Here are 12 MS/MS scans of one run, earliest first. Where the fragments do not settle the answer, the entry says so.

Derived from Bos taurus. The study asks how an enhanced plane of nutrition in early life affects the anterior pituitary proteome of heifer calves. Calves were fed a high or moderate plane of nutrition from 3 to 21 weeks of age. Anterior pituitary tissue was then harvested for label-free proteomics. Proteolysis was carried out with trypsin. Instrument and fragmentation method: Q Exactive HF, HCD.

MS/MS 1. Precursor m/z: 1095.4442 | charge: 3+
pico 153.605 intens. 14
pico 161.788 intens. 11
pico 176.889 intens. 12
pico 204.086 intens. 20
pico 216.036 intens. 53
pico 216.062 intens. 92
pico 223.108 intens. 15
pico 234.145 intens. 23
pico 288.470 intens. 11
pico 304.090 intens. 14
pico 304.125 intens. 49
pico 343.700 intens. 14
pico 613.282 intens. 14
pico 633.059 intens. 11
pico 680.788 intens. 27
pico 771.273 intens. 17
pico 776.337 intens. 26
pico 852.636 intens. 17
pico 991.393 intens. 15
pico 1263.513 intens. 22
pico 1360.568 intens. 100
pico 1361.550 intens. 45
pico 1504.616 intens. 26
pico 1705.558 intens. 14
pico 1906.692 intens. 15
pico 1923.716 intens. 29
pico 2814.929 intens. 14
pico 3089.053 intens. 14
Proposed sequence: GYNHGQGNYSSYSNSYGSPGGGGGSDYSYESK with an M+1 precursor
Assignment confidence: tentative
Measured neutral mass: 3283.311 Da (M+1 peak)
Explained peaks: 234.145 -> y2; 613.282 -> y5; 776.337 -> y6; 1263.513 -> y13; 1360.568 -> y14; 680.788 -> y14^2; 1504.616 -> y16; 991.393 -> b9; 1923.716 -> b18; 1906.692 -> b18-17

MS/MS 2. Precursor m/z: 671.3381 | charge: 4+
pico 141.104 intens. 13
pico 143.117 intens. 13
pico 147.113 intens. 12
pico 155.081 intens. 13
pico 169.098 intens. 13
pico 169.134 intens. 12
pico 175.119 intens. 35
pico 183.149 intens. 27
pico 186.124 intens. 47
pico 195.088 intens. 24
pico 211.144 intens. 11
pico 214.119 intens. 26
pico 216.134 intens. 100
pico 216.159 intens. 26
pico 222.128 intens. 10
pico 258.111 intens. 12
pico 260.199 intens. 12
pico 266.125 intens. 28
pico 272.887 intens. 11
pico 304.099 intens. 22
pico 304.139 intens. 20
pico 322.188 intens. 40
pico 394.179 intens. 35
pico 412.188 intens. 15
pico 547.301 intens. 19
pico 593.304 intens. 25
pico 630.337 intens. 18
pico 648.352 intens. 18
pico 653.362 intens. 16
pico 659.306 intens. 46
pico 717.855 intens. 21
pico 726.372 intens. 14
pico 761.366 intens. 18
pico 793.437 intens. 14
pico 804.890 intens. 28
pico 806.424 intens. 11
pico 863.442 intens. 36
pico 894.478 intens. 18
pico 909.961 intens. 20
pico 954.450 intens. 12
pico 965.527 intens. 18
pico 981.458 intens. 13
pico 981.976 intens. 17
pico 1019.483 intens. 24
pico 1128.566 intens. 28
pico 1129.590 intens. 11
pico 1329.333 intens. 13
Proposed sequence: GHAPLATASGPLSSPAREPPQPEEER with an M+1 precursor
Assignment confidence: firm
Mods: none; Theoretical neutral mass: 2680.3205 Da; Bonds covered: 14 of 25; Measured neutral mass: 2681.323 Da (M+1 peak)
Explained peaks: 175.119 -> y1; 659.306 -> y5; 394.179 -> y6^2; 981.458 -> y8; 717.855 -> y12^2; 761.366 -> y13^2; 804.890 -> y14^2; 909.961 -> y16^2; 981.976 -> y18^2; 195.088 -> b2; 266.125 -> b3; 547.301 -> b6; 648.352 -> b7; 806.424 -> b9; 863.442 -> b10; 630.337 -> b7-18

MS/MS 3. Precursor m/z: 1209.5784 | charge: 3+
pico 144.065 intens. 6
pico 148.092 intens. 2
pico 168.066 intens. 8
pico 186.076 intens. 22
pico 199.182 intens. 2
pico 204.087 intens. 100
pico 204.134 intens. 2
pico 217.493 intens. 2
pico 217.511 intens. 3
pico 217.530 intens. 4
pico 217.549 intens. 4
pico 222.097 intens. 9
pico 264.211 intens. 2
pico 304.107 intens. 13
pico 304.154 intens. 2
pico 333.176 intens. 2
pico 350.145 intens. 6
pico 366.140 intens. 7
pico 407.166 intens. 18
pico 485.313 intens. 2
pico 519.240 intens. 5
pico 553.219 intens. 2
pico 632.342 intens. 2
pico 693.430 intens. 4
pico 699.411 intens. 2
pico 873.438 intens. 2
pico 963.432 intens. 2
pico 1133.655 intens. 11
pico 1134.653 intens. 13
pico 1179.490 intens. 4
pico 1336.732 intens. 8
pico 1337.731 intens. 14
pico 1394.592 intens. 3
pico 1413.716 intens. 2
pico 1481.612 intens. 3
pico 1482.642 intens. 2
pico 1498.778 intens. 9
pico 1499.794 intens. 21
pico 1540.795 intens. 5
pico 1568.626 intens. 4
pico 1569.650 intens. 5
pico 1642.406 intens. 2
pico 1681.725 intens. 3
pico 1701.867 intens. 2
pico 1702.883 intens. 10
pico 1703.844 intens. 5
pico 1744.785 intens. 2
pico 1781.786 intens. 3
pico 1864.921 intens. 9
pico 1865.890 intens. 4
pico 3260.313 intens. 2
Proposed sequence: LIAASSRPN[Deamidated]QASSEGQFVVLSSSQSEESDLGEEGK with an M+2 precursor
Assignment confidence: tentative
Close rivals: LIAASSRPNQASSEGQ[Deamidated]FVVLSSSQSEESDLGEEGK with an M+2 precursor - speculative; LIAASSRPNQ[Deamidated]ASSEGQFVVLSSSQSEESDLGEEGK with an M+2 precursor - speculative
Measured neutral mass: 3625.713 Da (M+2 peak)
Explained peaks (first sequence): 204.134 -> y2; 333.176 -> y3; 519.240 -> y5; 963.432 -> y9; 1179.490 -> y11; 1394.592 -> y13; 1481.612 -> y14; 1568.626 -> y15; 1681.725 -> y16; 699.411 -> b7; 1413.716 -> b14; 873.438 -> b17^2; 199.182 -> a2

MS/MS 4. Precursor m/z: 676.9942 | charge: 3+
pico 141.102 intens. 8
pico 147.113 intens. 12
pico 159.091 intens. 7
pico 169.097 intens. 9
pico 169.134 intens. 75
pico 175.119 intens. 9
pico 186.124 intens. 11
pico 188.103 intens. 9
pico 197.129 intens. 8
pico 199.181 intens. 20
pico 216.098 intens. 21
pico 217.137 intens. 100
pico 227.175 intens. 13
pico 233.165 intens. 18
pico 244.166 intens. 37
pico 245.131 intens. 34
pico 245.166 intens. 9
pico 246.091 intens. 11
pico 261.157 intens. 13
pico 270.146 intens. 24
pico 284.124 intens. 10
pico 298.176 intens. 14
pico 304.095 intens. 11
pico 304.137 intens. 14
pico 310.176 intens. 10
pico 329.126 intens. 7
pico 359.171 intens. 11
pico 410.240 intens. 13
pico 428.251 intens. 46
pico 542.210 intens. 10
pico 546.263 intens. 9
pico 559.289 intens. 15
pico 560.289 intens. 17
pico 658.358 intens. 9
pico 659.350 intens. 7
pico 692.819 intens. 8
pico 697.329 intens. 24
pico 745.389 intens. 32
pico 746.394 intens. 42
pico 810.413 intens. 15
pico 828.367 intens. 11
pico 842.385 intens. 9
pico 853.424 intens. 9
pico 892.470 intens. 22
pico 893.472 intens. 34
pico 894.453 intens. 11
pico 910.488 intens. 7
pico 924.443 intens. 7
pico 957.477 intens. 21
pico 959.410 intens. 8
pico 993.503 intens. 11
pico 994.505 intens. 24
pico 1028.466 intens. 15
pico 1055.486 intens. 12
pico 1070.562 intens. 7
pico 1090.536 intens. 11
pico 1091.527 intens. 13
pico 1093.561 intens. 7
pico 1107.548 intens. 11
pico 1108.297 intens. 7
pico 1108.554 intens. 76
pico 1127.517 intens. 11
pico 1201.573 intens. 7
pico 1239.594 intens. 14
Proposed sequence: [Carbamidomethyl]-TKPADEEMLFIYSHYK
Assignment confidence: speculative
Close rivals: TK[Carbamidomethyl]PADEEMLFIYSHYK - speculative
Localization is not certain.
Measured neutral mass: 2027.961 Da
Explained peaks (first sequence): 147.113 -> y1; 310.176 -> y2; 697.329 -> y5; 810.413 -> y6; 957.477 -> y7; 1070.562 -> y8; 828.367 -> b7; 959.410 -> b8; 270.146 -> b2-17

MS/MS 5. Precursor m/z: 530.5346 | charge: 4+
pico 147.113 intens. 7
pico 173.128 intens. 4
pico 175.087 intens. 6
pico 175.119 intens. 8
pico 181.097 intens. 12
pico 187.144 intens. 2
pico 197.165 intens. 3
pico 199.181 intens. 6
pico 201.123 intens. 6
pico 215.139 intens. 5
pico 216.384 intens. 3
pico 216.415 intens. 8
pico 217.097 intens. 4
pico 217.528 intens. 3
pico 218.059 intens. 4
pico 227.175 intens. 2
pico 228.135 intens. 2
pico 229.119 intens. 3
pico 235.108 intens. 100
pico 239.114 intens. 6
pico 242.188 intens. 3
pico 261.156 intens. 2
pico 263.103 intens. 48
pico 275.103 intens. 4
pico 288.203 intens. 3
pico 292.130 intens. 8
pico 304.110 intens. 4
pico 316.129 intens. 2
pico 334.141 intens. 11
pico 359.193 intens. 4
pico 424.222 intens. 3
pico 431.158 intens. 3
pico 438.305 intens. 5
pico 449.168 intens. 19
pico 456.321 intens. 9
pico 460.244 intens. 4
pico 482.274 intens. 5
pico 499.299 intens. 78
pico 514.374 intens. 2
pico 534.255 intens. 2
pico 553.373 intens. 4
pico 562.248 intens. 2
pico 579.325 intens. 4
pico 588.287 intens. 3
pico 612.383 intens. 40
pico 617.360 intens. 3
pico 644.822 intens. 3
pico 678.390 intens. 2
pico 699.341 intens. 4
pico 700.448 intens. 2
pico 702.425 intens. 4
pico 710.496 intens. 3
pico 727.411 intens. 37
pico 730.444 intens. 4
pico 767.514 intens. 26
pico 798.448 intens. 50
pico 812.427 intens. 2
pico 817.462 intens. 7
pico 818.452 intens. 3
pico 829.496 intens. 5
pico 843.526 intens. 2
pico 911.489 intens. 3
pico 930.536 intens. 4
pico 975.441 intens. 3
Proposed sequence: KLITPFELTVEDRDTPDK with an M+2 precursor
Assignment confidence: good
Mods: none; Theoretical neutral mass: 2116.1052 Da; Bonds covered: 10 of 17; Measured neutral mass: 2118.109 Da (M+2 peak)
Explained peaks: 147.113 -> y1; 359.193 -> y3; 460.244 -> y4; 975.441 -> y8; 588.287 -> y10^2; 644.822 -> y11^2; 242.188 -> b2; 456.321 -> b4; 553.373 -> b5; 700.448 -> b6; 829.496 -> b7; 438.305 -> b4-18

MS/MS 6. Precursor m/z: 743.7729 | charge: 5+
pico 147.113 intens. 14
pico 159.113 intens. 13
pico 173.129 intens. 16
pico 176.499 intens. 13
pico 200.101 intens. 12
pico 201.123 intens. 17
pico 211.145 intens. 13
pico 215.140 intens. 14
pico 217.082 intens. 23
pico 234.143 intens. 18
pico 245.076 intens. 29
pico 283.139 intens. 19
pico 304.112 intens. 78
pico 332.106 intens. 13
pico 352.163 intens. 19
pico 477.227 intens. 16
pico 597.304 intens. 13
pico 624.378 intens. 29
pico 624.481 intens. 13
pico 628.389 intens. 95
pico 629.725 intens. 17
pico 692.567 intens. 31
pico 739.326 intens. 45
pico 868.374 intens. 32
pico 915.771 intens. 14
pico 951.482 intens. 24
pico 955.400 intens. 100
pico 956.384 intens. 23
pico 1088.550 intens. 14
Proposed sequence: DGKPLLPEAEEKPKPLSESELIDELSEDFDQSK with an M+2 precursor
Assignment confidence: tentative
Measured neutral mass: 3713.828 Da (M+2 peak)
Explained peaks: 147.113 -> y1; 234.143 -> y2; 477.227 -> y4; 739.326 -> y6; 868.374 -> y7; 955.400 -> y8; 624.378 -> b6; 283.139 -> b3-18; 304.112 -> int SES

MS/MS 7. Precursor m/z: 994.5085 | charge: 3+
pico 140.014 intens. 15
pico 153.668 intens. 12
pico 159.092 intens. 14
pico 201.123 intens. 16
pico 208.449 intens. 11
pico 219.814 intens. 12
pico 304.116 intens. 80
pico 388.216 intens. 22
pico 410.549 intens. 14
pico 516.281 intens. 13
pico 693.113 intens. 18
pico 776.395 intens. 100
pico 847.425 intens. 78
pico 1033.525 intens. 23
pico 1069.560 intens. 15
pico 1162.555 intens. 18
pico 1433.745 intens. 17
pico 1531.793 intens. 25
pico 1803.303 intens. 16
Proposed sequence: GFPEVSFKPSSAVVVTWESVAPYQGPSK with an M+1 precursor
Assignment confidence: good
Mods: none; Theoretical neutral mass: 2979.5018 Da; Bonds covered: 7 of 27; Measured neutral mass: 2980.504 Da (M+1 peak)
Explained peaks: 388.216 -> y4; 516.281 -> y5; 776.395 -> y7; 847.425 -> y8; 1033.525 -> y10; 1162.555 -> y11; 1531.793 -> b15; 201.123 -> int VT; 159.092 -> immonium W

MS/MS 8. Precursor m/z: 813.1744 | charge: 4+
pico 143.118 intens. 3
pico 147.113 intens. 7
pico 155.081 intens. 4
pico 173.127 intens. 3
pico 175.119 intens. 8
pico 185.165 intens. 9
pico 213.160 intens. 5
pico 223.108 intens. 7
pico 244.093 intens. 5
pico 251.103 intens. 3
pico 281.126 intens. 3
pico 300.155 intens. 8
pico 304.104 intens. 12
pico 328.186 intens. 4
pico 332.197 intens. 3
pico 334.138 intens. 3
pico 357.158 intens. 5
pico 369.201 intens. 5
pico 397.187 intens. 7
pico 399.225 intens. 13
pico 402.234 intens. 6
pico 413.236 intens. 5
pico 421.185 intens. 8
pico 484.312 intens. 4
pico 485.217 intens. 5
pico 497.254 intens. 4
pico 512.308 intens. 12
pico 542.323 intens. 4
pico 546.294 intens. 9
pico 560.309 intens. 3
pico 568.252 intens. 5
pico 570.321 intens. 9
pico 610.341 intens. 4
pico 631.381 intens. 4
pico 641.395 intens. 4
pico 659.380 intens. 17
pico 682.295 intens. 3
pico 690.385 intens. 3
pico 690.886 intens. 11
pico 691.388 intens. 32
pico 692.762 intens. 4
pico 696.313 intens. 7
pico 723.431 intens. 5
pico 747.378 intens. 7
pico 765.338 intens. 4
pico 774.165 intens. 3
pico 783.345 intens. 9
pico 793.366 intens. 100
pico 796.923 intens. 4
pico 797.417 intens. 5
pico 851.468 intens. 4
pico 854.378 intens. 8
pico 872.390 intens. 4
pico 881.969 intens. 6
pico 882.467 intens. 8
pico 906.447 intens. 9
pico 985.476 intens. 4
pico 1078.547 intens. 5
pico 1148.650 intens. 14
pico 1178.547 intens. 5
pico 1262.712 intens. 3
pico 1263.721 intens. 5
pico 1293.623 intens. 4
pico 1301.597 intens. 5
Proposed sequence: KLVNSVAGC[Carbamidomethyl]ADDALAGLVAC[Carbamidomethyl]NPSLQLLQGHR with an M+2 precursor
Assignment confidence: good
Mods: carbamidomethylation on C9 and carbamidomethylation on C20; Theoretical neutral mass: 3246.6602 Da; Bonds covered: 14 of 30; Measured neutral mass: 3248.668 Da (M+2 peak)
Explained peaks: 175.119 -> y1; 369.201 -> y3; 497.254 -> y4; 610.341 -> y5; 723.431 -> y6; 851.468 -> y7; 1148.650 -> y10; 1262.712 -> y11; 747.378 -> y13^2; 796.923 -> y14^2; 881.969 -> y16^2; 542.323 -> b5; 641.395 -> b6; 1301.597 -> b13; 882.467 -> y16^2 13C; 1263.721 -> y11 13C

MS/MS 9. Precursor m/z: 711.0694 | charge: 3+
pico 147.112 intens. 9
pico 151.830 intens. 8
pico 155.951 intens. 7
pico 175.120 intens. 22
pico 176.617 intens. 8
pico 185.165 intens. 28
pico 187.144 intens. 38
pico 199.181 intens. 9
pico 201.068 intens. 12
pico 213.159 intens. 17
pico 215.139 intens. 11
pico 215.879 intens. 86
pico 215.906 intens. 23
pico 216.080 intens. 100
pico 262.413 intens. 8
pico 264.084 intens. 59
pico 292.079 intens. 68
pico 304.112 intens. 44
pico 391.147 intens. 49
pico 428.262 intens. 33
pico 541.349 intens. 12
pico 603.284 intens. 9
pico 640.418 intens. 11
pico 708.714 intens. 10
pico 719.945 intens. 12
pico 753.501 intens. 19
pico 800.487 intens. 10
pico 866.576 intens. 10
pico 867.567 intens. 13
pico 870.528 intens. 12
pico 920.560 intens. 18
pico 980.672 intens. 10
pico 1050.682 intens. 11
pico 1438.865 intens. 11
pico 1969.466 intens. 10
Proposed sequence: C[Carbamidomethyl]MVLTSPGPHALLLVIPVGR with an M+1 precursor
Assignment confidence: good
Mods: carbamidomethylation on C1; Theoretical neutral mass: 2129.1853 Da; Bonds covered: 9 of 19; Measured neutral mass: 2130.186 Da (M+1 peak)
Explained peaks: 175.120 -> y1; 428.262 -> y4; 541.349 -> y5; 640.418 -> y6; 753.501 -> y7; 866.576 -> y8; 1438.865 -> y14; 719.945 -> y14^2; 870.528 -> y17^2; 292.079 -> b2; 391.147 -> b3; 264.084 -> a2

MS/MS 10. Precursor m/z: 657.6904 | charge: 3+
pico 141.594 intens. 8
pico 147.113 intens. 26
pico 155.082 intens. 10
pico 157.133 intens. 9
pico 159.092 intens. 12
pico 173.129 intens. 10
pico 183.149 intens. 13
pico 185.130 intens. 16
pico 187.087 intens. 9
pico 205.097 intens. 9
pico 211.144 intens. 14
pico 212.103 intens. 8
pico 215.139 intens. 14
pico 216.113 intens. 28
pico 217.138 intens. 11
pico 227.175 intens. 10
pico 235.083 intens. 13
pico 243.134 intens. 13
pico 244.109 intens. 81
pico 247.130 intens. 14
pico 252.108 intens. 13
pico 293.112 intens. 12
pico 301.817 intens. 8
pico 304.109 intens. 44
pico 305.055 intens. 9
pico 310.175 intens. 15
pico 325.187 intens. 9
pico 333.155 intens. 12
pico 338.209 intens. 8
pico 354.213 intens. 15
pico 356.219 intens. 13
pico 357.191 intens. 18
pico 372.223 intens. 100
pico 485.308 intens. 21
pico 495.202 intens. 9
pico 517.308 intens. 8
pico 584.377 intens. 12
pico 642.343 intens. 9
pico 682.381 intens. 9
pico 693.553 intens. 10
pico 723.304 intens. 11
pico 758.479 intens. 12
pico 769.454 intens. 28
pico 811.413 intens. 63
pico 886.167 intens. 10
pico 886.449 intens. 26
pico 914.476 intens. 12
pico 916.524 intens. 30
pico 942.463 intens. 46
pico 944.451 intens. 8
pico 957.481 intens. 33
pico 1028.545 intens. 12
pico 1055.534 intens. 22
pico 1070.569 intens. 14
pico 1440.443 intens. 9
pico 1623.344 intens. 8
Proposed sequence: RLLE[Dehydrated]GMEMIFGQVIPGAK
Assignment confidence: fair
Close rivals: RLLEGME[Dehydrated]MIFGQVIPGAK - speculative
Localization is not certain.
Measured neutral mass: 1970.049 Da
Explained peaks (first sequence): 147.113 -> y1; 372.223 -> y4; 485.308 -> y5; 584.377 -> y6; 769.454 -> y8; 916.524 -> y9; 811.413 -> b7; 942.463 -> b8; 1055.534 -> b9; 354.213 -> y4-18; 333.155 -> int FGQ; 338.209 -> int LLE[Dehydrated]

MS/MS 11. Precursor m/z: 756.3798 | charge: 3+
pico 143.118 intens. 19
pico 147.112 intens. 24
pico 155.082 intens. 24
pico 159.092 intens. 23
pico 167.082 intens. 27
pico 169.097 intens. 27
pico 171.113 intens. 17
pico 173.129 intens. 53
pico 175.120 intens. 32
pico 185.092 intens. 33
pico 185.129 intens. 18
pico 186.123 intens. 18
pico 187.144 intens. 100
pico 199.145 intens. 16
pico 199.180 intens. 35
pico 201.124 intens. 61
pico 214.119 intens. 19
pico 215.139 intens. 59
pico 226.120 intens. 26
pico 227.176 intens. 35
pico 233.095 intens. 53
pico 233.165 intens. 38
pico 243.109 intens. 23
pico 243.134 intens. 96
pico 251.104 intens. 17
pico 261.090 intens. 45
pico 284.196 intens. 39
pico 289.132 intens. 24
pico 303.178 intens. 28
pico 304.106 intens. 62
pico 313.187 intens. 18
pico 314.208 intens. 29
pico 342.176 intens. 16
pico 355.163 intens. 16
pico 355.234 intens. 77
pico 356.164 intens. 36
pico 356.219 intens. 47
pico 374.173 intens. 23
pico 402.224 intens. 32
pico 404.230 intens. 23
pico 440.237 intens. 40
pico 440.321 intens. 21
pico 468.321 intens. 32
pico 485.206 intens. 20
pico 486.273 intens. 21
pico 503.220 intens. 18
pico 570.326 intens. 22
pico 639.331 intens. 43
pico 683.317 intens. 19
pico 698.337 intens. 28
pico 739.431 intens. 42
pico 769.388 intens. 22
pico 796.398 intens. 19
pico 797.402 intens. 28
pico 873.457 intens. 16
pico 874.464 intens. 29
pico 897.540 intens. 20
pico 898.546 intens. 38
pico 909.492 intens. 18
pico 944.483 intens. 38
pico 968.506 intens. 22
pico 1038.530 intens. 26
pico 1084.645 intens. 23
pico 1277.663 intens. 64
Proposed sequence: EMLELLEMPAAELLQDHQR with an M+1 precursor
Assignment confidence: firm
Mods: none; Theoretical neutral mass: 2265.1133 Da; Bonds covered: 12 of 18; Measured neutral mass: 2266.118 Da (M+1 peak)
Explained peaks: 175.120 -> y1; 303.178 -> y2; 440.237 -> y3; 683.317 -> y5; 796.398 -> y6; 909.492 -> y7; 1038.530 -> y8; 1277.663 -> y11; 639.331 -> y11^2; 769.388 -> y13^2; 261.090 -> b2; 374.173 -> b3; 503.220 -> b4; 873.457 -> y15-18^2; 356.164 -> b3-18; 485.206 -> b4-18; 233.095 -> a2; 355.234 -> int LLQ; 356.219 -> int LEL; 797.402 -> y6 13C

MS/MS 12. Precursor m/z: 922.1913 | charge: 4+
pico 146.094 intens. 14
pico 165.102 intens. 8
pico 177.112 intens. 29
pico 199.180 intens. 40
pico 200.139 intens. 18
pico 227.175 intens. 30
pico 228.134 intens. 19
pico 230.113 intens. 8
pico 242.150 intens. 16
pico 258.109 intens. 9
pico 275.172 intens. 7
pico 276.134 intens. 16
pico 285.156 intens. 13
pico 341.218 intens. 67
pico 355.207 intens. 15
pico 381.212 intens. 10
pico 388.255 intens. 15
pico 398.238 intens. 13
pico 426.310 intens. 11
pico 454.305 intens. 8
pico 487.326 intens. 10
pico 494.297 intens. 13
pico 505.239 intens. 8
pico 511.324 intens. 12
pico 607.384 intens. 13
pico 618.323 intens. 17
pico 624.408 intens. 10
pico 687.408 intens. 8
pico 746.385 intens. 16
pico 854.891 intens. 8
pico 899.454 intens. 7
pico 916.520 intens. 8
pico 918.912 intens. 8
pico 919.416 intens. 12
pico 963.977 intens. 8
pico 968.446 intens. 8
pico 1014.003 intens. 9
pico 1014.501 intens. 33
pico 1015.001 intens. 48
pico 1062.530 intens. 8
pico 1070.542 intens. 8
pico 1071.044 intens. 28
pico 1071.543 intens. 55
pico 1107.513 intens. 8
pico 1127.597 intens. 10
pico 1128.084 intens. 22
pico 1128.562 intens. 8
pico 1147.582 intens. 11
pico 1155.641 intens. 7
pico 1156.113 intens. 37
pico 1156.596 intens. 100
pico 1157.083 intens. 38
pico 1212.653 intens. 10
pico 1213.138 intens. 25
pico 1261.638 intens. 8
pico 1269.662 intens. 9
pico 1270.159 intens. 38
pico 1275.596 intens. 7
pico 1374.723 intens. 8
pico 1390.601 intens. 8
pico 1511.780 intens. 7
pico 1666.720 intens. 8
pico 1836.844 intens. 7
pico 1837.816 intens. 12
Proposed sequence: FQSAAIGALQEASEAYLVGLFEDTNLC[Glutathione]AIHAK
Assignment confidence: speculative
Measured neutral mass: 3684.736 Da
Explained peaks: 355.207 -> y3; 1275.596 -> y9; 1390.601 -> y10; 1666.720 -> y12; 1836.844 -> y14; 918.912 -> y14^2; 968.446 -> y15^2; 276.134 -> b2; 505.239 -> b5; 618.323 -> b6; 746.385 -> b8; 200.139 -> y2-18; 919.416 -> y14^2 13C